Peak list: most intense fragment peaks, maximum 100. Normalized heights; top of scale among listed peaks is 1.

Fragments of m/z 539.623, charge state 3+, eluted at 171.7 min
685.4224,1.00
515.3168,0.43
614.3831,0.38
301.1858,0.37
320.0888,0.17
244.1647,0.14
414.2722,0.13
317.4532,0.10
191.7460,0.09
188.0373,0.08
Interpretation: GM(ox)DILAESVAVTLGPK
Estimated confidence: high, 90%
Chemical formula: C70H121N17O24S
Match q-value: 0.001
Measured neutral mass: 1615.847 Da
Assigned peaks: 244.1647 y2, 301.1858 y3, 320.0888 b3, 414.2722 y4, 515.3168 y5, 614.3831 y6, 685.4224 y7

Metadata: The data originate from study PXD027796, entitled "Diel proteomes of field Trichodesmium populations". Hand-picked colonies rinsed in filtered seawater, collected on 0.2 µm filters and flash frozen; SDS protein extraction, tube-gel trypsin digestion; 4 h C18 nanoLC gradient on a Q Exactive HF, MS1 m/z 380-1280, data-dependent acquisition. Sample conditions: organism: Trichodesmium; material: colonies of mixed morphology; setting: open ocean surface, subtropical Atlantic; extract: SDS protein extract, tryptic digest. The proteins had been digested by trypsin. MS used: Q Exactive HF.